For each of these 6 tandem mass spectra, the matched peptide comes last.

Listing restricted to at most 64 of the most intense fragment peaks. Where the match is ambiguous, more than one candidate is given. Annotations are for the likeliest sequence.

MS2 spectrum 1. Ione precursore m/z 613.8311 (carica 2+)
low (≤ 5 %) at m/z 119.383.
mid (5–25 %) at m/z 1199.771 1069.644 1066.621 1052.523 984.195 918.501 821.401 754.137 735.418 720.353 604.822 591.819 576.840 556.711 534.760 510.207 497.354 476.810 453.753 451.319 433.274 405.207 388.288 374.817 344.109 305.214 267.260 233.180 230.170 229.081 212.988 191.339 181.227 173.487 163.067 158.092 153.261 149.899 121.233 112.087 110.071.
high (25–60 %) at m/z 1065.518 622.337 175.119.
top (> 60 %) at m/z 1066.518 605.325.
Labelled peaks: 175.119 [y1 +R] | 405.207 [y3 +TE] | 605.325 [y5 +IS] | 720.353 [y6 +D] | 821.401 [y7 +T] | 622.337 [b3 +(+304.21)-TTD] | 735.418 [b4 +I] | 158.092 [y1-NH3] | 604.822 [prec-H2O^2+] | 112.087 [imm. R-NH3] | 305.214 [whole tag]
Top candidate: (+304.21)-TTDISTER (prob. 0.98)
Order taken from the database: T6-E7

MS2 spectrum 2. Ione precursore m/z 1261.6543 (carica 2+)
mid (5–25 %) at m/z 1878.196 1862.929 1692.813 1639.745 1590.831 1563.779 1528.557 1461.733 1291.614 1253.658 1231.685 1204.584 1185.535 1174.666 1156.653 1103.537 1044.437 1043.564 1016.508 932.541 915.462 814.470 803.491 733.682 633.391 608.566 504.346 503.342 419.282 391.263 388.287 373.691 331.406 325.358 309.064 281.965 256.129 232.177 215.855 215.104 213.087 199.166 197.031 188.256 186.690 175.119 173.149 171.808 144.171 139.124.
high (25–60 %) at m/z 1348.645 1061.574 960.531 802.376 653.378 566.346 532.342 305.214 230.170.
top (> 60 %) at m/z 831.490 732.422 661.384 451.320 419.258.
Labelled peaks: 451.320 [y1 +K[+304.2071]] | 566.346 [y2 +D] | 653.378 [y3 +S] | 802.376 [y4 +C[+45.9877]] | 915.462 [y5 +I] | 1016.508 [y6 +T] | 1103.537 [y7 +S] | 1204.584 [y8 +T] | 1291.614 [y9 +S] | 1348.645 [y10 +G] | 1461.733 [y11 +L] | 419.258 [b1 +[+304.2071]-N] | 532.342 [b2 +L] | 661.384 [b3 +E] | 732.422 [b4 +A] | 831.490 [b5 +V] | 960.531 [b6 +E] | 1061.574 [b7 +T] | 1174.666 [b8 +L] | 1231.685 [b9 +G] | 814.470 [b5-NH3] | 1043.564 [b7-H2O] | 1156.653 [b8-H2O] | 1590.831 [b13-NH3] | 391.263 [a1] | 504.346 [a2] | 633.391 [a3] | 803.491 [a5] | 932.541 [a6] | 305.214 [whole tag]
Top candidate: [+304.2071]-NLEAVETLGSTSTIC[+45.9877]SDK[+304.2071] (prob. 0.90)

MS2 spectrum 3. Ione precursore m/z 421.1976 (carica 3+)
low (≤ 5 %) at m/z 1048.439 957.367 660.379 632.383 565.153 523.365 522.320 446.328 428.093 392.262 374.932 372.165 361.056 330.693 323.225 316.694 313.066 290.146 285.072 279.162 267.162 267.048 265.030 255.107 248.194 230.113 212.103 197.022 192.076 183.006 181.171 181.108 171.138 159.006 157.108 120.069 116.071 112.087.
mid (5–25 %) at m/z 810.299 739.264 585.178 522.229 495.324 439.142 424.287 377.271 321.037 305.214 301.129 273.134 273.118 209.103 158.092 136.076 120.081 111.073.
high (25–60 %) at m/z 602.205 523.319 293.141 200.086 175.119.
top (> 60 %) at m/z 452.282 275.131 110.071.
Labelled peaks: 175.119 [y1 +R] | 290.146 [y2 +D] | 439.142 [y3 +C[+45.9877]] | 602.205 [y4 +Y] | 739.264 [y5 +H] | 810.299 [y6 +A] | 452.282 [b1 +[+304.2071]-F] | 523.319 [b2 +A] | 660.379 [b3 +H] | 330.693 [b3^2+] | 157.108 [y1-H2O] | 158.092 [y1-NH3] | 273.118 [y2-NH3] | 585.178 [y4-NH3] | 424.287 [a1] | 495.324 [a2] | 632.383 [a3] | 181.108 [internal-AH-CO] | 209.103 [internal-AH] | 265.030 [internal-C[+45.9877]D] | 273.134 [internal-HY-CO] | 285.072 [internal-YC[+45.9877]-CO] | 301.129 [internal-HY] | 313.066 [internal-YC[+45.9877]] | 372.165 [internal-AHY] | 428.093 [internal-YC[+45.9877]D] | 565.153 [internal-HYC[+45.9877]D] | 110.071 [imm. H] | 112.087 [imm. R-NH3] | 120.081 [imm. F] | 136.076 [imm. Y] | 305.214 [whole tag] | 111.073 [imm. H isotope]
Top candidate: [+304.2071]-FAHYC[+45.9877]DR (prob. 0.90)

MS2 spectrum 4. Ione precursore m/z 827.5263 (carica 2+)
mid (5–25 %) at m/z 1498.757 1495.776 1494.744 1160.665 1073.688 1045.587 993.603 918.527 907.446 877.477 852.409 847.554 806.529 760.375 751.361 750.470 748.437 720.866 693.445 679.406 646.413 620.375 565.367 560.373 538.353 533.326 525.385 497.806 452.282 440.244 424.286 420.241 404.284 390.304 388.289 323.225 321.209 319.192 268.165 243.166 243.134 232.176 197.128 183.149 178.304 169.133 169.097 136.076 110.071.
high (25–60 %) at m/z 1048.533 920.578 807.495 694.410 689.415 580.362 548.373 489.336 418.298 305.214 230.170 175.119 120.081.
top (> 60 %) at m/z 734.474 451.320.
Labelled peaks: 451.320 [y1 +K(+304.21)] | 538.353 [y2 +S] | 734.474 [y4 +PV] | 847.554 [y5 +L] | 424.286 [y5^2+] | 452.282 [b1 +(+304.21)-F] | 565.367 [b2 +L] | 694.410 [b3 +E] | 807.495 [b4 +L] | 920.578 [b5 +L] | 120.081 [imm. F] | 305.214 [whole tag]
Top candidate: (+304.21)-FLELLPVSK(+304.21) (prob. 0.99)
Order taken from the database: P6-V7

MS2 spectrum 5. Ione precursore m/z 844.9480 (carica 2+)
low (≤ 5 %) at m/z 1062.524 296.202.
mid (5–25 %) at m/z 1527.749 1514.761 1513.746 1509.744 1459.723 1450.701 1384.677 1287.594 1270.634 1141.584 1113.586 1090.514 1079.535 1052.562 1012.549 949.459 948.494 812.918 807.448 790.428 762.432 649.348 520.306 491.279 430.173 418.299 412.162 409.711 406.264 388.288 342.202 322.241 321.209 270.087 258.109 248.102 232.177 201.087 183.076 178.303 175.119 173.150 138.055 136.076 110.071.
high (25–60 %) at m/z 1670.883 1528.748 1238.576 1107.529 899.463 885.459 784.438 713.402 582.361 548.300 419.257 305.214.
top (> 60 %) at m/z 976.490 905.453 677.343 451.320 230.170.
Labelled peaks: 451.320 [y1 +K(+304.21)] | 582.361 [y2 +M] | 713.402 [y3 +M] | 784.438 [y4 +A] | 899.463 [y5 +D] | 1012.549 [y6 +L] | 1141.584 [y7 +E] | 1270.634 [y8 +E] | 419.257 [b1 +(+304.21)-N] | 548.300 [b2 +E] | 677.343 [b3 +E] | 790.428 [b4 +L] | 905.453 [b5 +D] | 976.490 [b6 +A] | 1107.529 [b7 +M] | 1238.576 [b8 +M] | 1090.514 [b7-NH3] | 520.306 [a2] | 649.348 [a3] | 762.432 [a4] | 948.494 [a6] | 1079.535 [a7] | 305.214 [whole tag]
Top candidate: (+304.21)-NEELDAMMK(+304.21) (prob. 0.99)
Order taken from the database: none

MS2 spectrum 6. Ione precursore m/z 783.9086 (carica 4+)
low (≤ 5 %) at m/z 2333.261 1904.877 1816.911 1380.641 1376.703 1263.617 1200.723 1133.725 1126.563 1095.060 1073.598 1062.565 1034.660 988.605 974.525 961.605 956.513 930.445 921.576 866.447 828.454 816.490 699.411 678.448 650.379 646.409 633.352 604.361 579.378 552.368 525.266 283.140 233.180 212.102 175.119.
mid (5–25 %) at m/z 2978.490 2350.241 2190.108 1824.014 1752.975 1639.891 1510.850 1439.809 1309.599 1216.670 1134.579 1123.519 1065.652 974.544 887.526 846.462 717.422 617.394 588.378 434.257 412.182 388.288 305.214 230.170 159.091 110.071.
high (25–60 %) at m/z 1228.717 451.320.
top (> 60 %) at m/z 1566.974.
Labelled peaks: 451.320 [y1 +K[+304.2071]] | 588.378 [y2 +H] | 717.422 [y3 +E] | 846.462 [y4 +E] | 974.525 [y5 +Q] | 1123.519 [y6 +C[+45.9877]] | 1309.599 [y7 +W] | 1380.641 [y8 +A] | 434.257 [b1 +[+304.2071]-E] | 633.352 [b3 +AQ] | 1065.652 [b4 +K[+304.2071]] | 1228.717 [b5 +Y] | 1439.809 [b7 +PN] | 1510.850 [b8 +A] | 1639.891 [b9 +E] | 1752.975 [b10 +L] | 1824.014 [b11 +A] | 699.411 [y3-H2O] | 828.454 [y4-H2O] | 956.513 [y5-H2O] | 1200.723 [a5] | 212.102 [internal-PN] | 283.140 [internal-PNA] | 412.182 [internal-PNAE] | 525.266 [internal-PNAEL] | 110.071 [imm. H] | 159.091 [imm. W] | 305.214 [whole tag]
Top candidate: [+304.2071]-EAQK[+304.2071]YPNAELAWC[+45.9877]QEEHK[+304.2071] (prob. 0.90)

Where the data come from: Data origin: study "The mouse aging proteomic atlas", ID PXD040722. organism=Mus musculus. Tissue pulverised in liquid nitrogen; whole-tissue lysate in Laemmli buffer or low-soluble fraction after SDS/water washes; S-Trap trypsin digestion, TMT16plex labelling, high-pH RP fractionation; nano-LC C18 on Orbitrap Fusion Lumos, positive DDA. The sample was digested using trypsin. Instrument used: Orbitrap Fusion Lumos.